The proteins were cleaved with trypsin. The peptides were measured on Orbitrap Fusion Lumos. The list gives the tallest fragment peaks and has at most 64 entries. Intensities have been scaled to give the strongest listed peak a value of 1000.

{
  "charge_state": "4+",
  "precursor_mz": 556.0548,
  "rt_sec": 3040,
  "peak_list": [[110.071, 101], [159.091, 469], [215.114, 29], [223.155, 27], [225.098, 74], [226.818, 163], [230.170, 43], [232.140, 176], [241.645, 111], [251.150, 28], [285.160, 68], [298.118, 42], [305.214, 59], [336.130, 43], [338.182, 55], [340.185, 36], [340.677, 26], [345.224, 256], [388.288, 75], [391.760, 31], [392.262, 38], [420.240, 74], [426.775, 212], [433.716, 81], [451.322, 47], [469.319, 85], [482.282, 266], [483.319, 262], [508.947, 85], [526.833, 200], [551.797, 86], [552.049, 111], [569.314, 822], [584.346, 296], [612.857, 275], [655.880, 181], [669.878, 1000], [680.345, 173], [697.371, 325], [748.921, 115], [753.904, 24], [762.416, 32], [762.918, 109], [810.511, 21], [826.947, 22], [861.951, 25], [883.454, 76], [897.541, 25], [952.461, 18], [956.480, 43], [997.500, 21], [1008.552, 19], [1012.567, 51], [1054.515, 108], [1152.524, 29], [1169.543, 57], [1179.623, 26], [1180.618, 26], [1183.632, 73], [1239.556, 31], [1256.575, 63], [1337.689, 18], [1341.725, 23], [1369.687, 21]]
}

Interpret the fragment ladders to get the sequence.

The precursor has m/z 556.0548 and charge 4+, which gives a neutral mass of 2220.190 Da.

Series: y; read from: C-terminus; start: water plus a proton (19.018):
y2 232.140: +213.122 = a gap that fits G + R, or N + V (order open)
y3 345.224: +113.084 = L/I
y4 482.282: +137.058 = H
y5 569.314: +87.032 = S
y6 697.371: +128.057 = Q
y7 883.454: +186.083 = W
y8 997.500: +114.046 = N
y9 1054.515: +57.015 = G
y10 1169.543: +115.028 = tentatively D
y11 1256.575: +87.032 = S
Last y ion to whole peptide (MH+): 964.62 = a gap, not read here

What the steps support is (964.62 Da)S(115.028 Da)GNWQSHL(213.122 Da); they leave the rest open. L = Leu or Ile.

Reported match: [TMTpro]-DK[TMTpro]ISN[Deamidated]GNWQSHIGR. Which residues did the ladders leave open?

[TMTpro]-DK[TMTpro]I weighs 964.620, for the gap of 964.62.
N[Deamidated] weighs 115.027, for the gap of 115.028.
GR weighs 213.123, for the gap of 213.122.
Peptide mass: 2220.190 Da (calculated).

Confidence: confident
Ions assigned: immonium H (110.071) | immonium W (159.091) | y2-NH3 (215.114) | internal-HI-CO (223.155) | internal-SH (225.098) | y2 (232.140) | y4++ (241.645) | internal-HI (251.150) | y5++ (285.160) | intact tag (305.214) | internal-SHI (338.182) | y6-H2O++ (340.185) | y6-NH3++ (340.677) | y3 (345.224) | b1 (420.240) | b2++ (426.775) | y7-NH3++ (433.716) | y4 (482.282) | b3++ (483.319) | b4++ (526.833) | parent-NH3++++ (551.797) | parent-NH3++++ 13C (552.049) | y5 (569.314) | b5++ (584.346) | b6++ (612.857) | b7++ (669.878) | y6-NH3 (680.345) | y6 (697.371) | b8++ (762.918) | b9++ (826.947) | b10-NH3++ (861.951) | y7 (883.454) | y8 (997.500) | y9 (1054.515) | y10-NH3 (1152.524) | y10 (1169.543) | y11-NH3 (1239.556) | y11 (1256.575)